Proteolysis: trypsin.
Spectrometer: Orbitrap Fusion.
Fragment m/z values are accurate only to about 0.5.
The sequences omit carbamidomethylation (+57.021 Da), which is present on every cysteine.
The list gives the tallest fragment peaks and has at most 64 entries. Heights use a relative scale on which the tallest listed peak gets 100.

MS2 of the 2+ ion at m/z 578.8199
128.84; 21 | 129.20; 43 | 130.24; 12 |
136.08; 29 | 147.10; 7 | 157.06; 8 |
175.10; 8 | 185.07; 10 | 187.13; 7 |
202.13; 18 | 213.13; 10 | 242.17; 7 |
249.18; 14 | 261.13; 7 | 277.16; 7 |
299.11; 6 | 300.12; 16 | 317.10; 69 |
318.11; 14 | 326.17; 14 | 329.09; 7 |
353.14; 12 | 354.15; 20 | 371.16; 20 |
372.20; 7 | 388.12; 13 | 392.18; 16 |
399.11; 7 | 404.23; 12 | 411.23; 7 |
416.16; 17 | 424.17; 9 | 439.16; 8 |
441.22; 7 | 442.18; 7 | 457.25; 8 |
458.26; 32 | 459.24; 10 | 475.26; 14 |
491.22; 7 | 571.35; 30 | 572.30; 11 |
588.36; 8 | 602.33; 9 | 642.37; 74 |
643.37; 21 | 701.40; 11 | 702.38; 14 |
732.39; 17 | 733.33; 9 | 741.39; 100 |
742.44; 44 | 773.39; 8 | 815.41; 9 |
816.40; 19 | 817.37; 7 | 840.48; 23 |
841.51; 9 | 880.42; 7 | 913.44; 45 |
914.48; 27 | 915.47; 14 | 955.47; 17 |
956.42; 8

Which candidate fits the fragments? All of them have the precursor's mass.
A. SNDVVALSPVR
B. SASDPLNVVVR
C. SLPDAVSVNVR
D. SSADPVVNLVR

The answer is A, SNDVVALSPVR. b and y ions matched: 11 for A, 4 for B, 3 for C and 3 for D.

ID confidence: high
Peak labels:
- 175.10: y1
- 371.16: y3
- 458.26: y4
- 571.35: y5
- 642.37: y6
- 741.39: y7
- 840.48: y8
- 955.47: y9
- 202.13: b2
- 317.10: b3
- 416.16: b4
- 157.06: y1-H2O
- 353.14: y3-H2O
- 354.15: y3-NH3
- 441.22: y4-NH3
- 277.16: y5-H2O^2
- 185.07: b2-NH3
- 299.11: b3-H2O
- 300.12: b3-NH3
- 399.11: b4-NH3
- 388.12: a4
- 459.24: y4 M+1
- 572.30: y5 M+1
- 643.37: y6 M+1
- 742.44: y7 M+1
- 841.51: y8 M+1
- 956.42: y9 M+1